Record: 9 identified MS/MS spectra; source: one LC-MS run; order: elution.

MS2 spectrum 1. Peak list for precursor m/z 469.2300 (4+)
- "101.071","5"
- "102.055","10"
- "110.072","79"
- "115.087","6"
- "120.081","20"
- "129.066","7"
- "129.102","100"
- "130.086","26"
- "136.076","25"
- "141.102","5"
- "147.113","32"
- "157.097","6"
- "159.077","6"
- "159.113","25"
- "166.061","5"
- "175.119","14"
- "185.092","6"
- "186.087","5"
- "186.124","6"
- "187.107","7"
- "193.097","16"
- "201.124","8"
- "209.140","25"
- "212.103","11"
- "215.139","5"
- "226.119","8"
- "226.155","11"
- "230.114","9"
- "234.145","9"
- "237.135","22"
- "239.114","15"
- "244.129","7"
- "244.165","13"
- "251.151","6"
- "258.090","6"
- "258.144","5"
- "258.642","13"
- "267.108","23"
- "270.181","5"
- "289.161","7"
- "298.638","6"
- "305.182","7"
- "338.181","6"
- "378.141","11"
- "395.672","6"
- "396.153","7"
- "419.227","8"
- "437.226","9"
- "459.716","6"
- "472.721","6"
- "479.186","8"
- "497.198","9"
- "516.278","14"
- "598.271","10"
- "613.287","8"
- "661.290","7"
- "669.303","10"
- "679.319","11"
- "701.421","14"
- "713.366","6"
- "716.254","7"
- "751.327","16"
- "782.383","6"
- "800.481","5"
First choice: HEETPGHRPTTNPNASK picked at isotope +1
Certainty: 0.99
Other contenders: none close
Modifications: none
Matched peaks: y1 +K = 147.11; y2 +S = 234.15; y3 +A = 305.18; y4 +N = 419.23; y5 +P = 516.28; y5²⁺ = 258.64; b2 +HE = 267.11; b3 +E = 396.15; b4 +T = 497.20; b8²⁺ = 472.72; b12²⁺ = 679.32; y1-H2O = 129.10; y1-NH3 = 130.09; y6-NH3 = 613.29; y7-H2O = 713.37; b3-H2O = 378.14; b4-H2O = 479.19; a2 = 239.11; Imm-E = 102.06; Imm-H = 110.07

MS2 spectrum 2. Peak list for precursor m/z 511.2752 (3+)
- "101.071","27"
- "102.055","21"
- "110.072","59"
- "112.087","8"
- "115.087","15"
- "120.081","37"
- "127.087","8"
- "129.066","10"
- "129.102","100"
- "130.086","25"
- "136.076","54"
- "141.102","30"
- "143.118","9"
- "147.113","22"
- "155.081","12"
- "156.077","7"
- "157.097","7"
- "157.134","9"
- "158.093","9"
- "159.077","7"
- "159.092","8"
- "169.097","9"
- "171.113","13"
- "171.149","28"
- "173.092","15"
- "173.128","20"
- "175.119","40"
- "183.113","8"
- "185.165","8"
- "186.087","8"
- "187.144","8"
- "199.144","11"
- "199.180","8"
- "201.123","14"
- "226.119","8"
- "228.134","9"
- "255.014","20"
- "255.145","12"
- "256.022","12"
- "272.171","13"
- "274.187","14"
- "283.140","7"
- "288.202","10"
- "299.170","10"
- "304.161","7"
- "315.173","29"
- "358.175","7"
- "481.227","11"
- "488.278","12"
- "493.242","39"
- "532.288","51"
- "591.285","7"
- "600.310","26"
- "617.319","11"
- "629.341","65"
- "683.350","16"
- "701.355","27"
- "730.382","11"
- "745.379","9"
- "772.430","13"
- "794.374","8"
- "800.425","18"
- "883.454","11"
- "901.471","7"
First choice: TQRVDTVTPPYPR picked at isotope +2
Certainty: 0.99
Other contenders: none close
Modifications: none
Matched peaks: y1 +R = 175.12; y2 +P = 272.17; y4 +PY = 532.29; y5 +P = 629.34; y5²⁺ = 315.17; y6 +T = 730.38; b5 = 600.31; b6 +T = 701.36; b7 +V = 800.43; b8 +T = 901.47; y1-NH3 = 158.09; y2-NH3 = 255.15; b6-H2O = 683.35; b8-H2O = 883.45; a7 = 772.43; internal-PPY = 358.18; Imm-Q = 101.07; Imm-R-NH3 = 112.09; Imm-Y = 136.08

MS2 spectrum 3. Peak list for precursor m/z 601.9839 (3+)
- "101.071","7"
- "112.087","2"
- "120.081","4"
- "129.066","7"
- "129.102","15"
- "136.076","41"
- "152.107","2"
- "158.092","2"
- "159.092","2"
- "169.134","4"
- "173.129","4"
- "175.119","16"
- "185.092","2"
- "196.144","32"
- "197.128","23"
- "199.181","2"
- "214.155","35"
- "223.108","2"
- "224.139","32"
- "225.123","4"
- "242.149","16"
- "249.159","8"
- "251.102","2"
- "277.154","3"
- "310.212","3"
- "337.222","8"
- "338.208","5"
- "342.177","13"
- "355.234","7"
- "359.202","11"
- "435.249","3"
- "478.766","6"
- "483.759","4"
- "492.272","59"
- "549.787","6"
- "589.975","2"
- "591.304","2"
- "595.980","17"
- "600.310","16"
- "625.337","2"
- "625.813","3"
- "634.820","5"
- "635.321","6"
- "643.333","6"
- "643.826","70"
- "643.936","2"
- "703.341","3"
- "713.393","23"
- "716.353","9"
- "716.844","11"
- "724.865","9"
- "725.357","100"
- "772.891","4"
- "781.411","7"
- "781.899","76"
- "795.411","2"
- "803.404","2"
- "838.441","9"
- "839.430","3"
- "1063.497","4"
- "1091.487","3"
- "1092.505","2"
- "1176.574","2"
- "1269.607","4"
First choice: QLIYSTN[+0.9840]NRPTGVPSR
Certainty: 0.95
Other contenders: none close
Modifications: deamidation on N7
Matched peaks: y1 +R = 175.12; y3 +PS = 359.20; y7 = 713.39; y8²⁺ +R = 435.25; y9²⁺ +N = 492.27; y10²⁺ +N[+0.9840] = 549.79; y11²⁺ +T = 600.31; y12²⁺ +S = 643.83; y13²⁺ +Y = 725.36; y14²⁺ +I = 781.90; y15²⁺ +L = 838.44; b2 +QL = 242.15; b3 +I = 355.23; y1-NH3 = 158.09; y3-NH3 = 342.18; y9-NH3²⁺ = 483.76; y11-H2O²⁺ = 591.30; y12-NH3 = 1269.61; y12-H2O²⁺ = 634.82; y13-H2O²⁺ = 716.35; y13-NH3²⁺ = 716.84; y14-H2O²⁺ = 772.89; b2-H2O = 224.14; b2-NH3 = 225.12; b3-H2O = 337.22; b3-NH3 = 338.21; a1 = 101.07; a2 = 214.16; prec-H2O³⁺ = 595.98; internal-VP-CO = 169.13; internal-PS = 185.09; internal-VP = 197.13; internal-YS-CO = 223.11; internal-IY-CO = 249.16; internal-YS = 251.10; internal-IY = 277.15; Imm-R-NH3 = 112.09; Imm-Y = 136.08; y12-H2O²⁺ isotope = 635.32

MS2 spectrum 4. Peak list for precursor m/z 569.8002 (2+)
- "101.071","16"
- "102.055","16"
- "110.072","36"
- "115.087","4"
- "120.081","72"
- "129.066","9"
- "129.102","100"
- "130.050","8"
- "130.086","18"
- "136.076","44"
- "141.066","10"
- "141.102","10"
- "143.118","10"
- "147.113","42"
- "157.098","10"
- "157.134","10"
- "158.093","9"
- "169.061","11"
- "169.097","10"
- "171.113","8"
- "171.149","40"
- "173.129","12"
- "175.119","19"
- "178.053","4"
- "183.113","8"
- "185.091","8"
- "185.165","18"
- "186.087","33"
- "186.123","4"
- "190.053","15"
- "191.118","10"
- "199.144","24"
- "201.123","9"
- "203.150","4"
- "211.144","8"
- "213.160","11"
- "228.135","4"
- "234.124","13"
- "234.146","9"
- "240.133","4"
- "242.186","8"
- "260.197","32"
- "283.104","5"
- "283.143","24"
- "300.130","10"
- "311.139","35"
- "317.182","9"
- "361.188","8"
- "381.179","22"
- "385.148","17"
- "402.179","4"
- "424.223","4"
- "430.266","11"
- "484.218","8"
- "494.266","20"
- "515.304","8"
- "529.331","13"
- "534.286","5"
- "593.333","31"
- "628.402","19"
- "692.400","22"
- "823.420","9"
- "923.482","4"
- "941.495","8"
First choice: ANNFVVIM[+15.9949]SK
Certainty: 0.99
Other contenders: none close
Modifications: oxidation on M8
Matched peaks: y1 +K = 147.11; y2 +S = 234.15; y3 +M[+15.9949] = 381.18; y4 +I = 494.27; y5 +V = 593.33; y6 +V = 692.40; y9²⁺ +NNF = 534.29; b2 +AN = 186.09; b3 +N = 300.13; y1-H2O = 129.10; y1-NH3 = 130.09; y3-CH4SO = 317.18; y4-CH4SO = 430.27; y5-CH4SO = 529.33; y6-CH4SO = 628.40; b2-NH3 = 169.06; b3-NH3 = 283.10; a2 = 158.09; internal-NFV = 361.19; Imm-F = 120.08

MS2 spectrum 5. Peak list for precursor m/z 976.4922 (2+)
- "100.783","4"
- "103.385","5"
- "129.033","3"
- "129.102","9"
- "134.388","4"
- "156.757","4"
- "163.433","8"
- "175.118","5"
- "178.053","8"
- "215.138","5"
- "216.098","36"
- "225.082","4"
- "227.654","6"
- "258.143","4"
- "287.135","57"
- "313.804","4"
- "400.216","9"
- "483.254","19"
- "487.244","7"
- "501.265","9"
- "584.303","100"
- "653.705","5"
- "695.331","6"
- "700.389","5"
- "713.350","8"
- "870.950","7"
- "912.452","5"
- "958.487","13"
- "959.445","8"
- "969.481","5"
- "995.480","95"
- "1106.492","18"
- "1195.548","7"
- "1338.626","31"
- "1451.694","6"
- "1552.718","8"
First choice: TNAITLGSAQPGQEPGPGEK
Certainty: 0.90
Other contenders: none close
Modifications: none
Matched peaks: y5 = 487.24; y6 +P = 584.30; y7 +E = 713.35; y10 +PGQ = 995.48; y14 = 1338.63; y15 +L = 1451.69; b2 +TN = 216.10; b3 +A = 287.14; b4 +I = 400.22; b5 +T = 501.27; y1-H2O = 129.10; y2-H2O = 258.14; y7-H2O = 695.33; b5-H2O = 483.25; internal-IT = 215.14

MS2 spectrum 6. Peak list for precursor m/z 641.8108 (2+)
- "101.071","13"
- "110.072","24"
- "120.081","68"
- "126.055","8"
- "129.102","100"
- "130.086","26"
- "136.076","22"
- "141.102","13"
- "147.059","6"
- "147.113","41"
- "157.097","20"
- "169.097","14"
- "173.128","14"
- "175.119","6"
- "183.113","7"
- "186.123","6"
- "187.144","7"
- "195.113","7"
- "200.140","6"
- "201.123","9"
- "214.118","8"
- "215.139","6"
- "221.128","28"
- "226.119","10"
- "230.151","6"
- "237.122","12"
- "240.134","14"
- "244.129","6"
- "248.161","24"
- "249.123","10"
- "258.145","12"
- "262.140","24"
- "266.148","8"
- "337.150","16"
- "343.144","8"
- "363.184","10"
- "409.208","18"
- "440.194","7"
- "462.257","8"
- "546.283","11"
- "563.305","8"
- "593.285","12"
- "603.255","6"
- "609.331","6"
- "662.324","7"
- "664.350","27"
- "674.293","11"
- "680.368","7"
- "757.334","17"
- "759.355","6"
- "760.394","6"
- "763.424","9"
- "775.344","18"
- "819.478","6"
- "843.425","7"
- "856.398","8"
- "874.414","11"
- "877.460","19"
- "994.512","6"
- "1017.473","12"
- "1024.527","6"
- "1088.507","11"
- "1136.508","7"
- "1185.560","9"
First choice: PPAC[+71.0371]YATVFDK
Certainty: 0.90
Other contenders: none close
Matched peaks: y1 +K = 147.11; y2 +D = 262.14; y3 +F = 409.21; y5 +TV = 609.33; y6 +A = 680.37; y7 +Y = 843.43; y8 +C[+71.0371] = 1017.47; y9 +A = 1088.51; y10 +P = 1185.56; y10²⁺ = 593.29; b2 +PP = 195.11; b3 +A = 266.15; b4 +C[+71.0371] = 440.19; b5 +Y = 603.26; b6 +A = 674.29; b7 +T = 775.34; b8 +V = 874.41; b10 +FD = 1136.51; y1-H2O = 129.10; y1-NH3 = 130.09; y2-H2O = 244.13; b7-H2O = 757.33; b8-H2O = 856.40; internal-PA-CO = 141.10; internal-PA = 169.10; internal-TV-CO = 173.13; internal-TV-H2O = 183.11; internal-TV = 201.12; internal-PAC[+71.0371] = 343.14; Imm-F = 120.08; Imm-Y = 136.08

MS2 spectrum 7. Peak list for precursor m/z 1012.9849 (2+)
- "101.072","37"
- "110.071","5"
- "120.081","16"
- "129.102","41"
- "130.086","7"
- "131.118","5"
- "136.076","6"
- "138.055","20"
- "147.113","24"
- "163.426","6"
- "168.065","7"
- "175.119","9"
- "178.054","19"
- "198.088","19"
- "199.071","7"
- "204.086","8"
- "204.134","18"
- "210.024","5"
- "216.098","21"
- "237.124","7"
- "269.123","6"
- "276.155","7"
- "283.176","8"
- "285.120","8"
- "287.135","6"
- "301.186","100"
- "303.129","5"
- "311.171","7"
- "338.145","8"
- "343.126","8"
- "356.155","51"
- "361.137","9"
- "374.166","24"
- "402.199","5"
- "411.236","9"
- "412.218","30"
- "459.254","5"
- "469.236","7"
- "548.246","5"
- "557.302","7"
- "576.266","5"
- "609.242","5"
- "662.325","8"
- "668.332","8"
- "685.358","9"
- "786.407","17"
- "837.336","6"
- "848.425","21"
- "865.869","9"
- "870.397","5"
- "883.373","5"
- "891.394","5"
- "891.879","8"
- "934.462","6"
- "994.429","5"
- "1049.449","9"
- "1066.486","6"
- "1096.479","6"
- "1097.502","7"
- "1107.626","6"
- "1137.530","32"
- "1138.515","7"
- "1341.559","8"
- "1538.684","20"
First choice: ASQSVSSNLDWYQQQPGK picked at isotope +2
Certainty: 0.90
Other contenders: none close
Modifications: none
Matched peaks: y1 +K = 147.11; y2 +G = 204.13; y3 +P = 301.19; y5 +QQ = 557.30; y6 +Q = 685.36; y7 +Y = 848.43; b3 +ASQ = 287.14; b4 +S = 374.17; y1-H2O = 129.10; y1-NH3 = 130.09; y3-H2O = 283.18; y4-H2O = 411.24; y4-NH3 = 412.22; y6-NH3 = 668.33; b3-H2O = 269.12; b4-H2O = 356.16; internal-SQS-H2O = 285.12; internal-SQS = 303.13; internal-SQSV = 402.20; internal-YQQQ = 548.25; Imm-Q = 101.07; Imm-Y = 136.08

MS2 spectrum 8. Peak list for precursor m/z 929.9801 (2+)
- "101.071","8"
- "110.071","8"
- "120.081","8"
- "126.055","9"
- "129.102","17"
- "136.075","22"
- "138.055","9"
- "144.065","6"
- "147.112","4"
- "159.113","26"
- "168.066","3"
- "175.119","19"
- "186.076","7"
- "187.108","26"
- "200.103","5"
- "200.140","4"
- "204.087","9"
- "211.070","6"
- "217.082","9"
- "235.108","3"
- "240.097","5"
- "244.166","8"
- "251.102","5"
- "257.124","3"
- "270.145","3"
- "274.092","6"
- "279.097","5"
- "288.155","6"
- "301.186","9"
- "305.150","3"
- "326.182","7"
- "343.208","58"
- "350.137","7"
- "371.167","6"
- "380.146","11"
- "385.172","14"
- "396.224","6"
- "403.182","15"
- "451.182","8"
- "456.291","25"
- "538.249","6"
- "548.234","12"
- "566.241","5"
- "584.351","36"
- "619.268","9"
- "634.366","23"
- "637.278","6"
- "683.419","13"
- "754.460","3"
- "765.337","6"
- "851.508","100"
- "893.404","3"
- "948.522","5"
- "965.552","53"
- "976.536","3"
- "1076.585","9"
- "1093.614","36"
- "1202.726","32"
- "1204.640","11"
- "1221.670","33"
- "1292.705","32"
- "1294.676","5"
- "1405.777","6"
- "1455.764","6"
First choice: SVTDYAQQNPAVQLPAR picked at isotope +1
Certainty: 0.99
Other contenders: none close
Modifications: none
Matched peaks: y1 +R = 175.12; y3 +PA = 343.21; y4 +L = 456.29; y5 +Q = 584.35; y6 +V = 683.42; y7 +A = 754.46; y8 +P = 851.51; y9 +N = 965.55; y10 +Q = 1093.61; y11 +Q = 1221.67; y12 +A = 1292.71; y13 +Y = 1455.76; b2 +SV = 187.11; b3 +T = 288.16; b4 +D = 403.18; b5 +Y = 566.24; b6 +A = 637.28; b7 +Q = 765.34; b8 +Q = 893.40; y3-NH3 = 326.18; y9-NH3 = 948.52; y10-NH3 = 1076.59; y11-NH3 = 1204.64; b3-H2O = 270.15; b4-H2O = 385.17; b5-H2O = 548.23; b6-H2O = 619.27; a2 = 159.11; a5 = 538.25; internal-AQ = 200.10; internal-TD = 217.08; internal-YA = 235.11; internal-DY-CO = 251.10; internal-QQ = 257.12; internal-DY = 279.10; internal-DYA = 350.14; internal-QQN = 371.17; internal-TDY = 380.15; internal-PAVQ = 396.22; internal-TDYA = 451.18; Imm-Q = 101.07; Imm-Y = 136.08

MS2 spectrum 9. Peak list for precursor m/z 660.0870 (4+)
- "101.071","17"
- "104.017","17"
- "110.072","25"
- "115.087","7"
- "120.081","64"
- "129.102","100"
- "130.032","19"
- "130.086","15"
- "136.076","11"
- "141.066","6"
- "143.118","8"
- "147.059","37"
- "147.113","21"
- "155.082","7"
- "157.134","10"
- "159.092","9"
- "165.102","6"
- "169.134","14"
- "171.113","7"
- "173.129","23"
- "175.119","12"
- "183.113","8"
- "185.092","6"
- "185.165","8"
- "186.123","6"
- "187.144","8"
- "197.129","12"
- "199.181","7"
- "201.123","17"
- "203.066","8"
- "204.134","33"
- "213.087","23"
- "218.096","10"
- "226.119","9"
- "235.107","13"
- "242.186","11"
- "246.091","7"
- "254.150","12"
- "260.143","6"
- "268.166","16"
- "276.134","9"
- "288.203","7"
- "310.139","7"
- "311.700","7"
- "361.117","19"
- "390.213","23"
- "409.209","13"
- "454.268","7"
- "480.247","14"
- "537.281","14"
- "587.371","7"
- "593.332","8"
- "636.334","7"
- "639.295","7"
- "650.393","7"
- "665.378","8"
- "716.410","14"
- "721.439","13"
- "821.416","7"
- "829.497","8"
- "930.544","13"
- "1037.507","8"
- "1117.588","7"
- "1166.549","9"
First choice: LKPDPVALC[+71.0371]ADFQEDEQKFWGK picked at isotope +2
Certainty: 0.90
Other contenders: none close
Matched peaks: y1 +K = 147.11; y2 +G = 204.13; y3 +W = 390.21; y4 +F = 537.28; y5 +K = 665.38; y8 +DEQ = 1037.51; y9 +E = 1166.55; b2 +LK = 242.19; b4 +PD = 454.27; b6 +PV = 650.39; y1-H2O = 129.10; y1-NH3 = 130.09; y2-H2O = 186.12; y10-NH3²⁺ = 639.30; internal-PVA = 268.17; internal-PDP = 310.14; internal-C[+71.0371]AD = 361.12; internal-PDPV = 409.21; internal-PDPVA = 480.25; internal-PDPVAL = 593.33; Imm-Q = 101.07; Imm-F = 120.08; Imm-W = 159.09

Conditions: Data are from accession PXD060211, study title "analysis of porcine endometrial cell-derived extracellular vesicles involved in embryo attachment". The sample is from Sus scrofa domesticus. The study asks how hormone treatment of primary porcine endometrial cells changes the protein cargo of their secreted extracellular vesicles and their effect on embryo attachment. Vesicles from untreated cells and from cells treated with diestrus-like estradiol plus progesterone were compared by proteomics, with three biological replicates per group. Recorded for this sample: strain: primary endometrial cells; material: extracellular vesicles from cell culture medium; medium: DMEM without fetal bovine serum. The digesting enzyme was trypsin. Analysis was carried out on Q Exactive.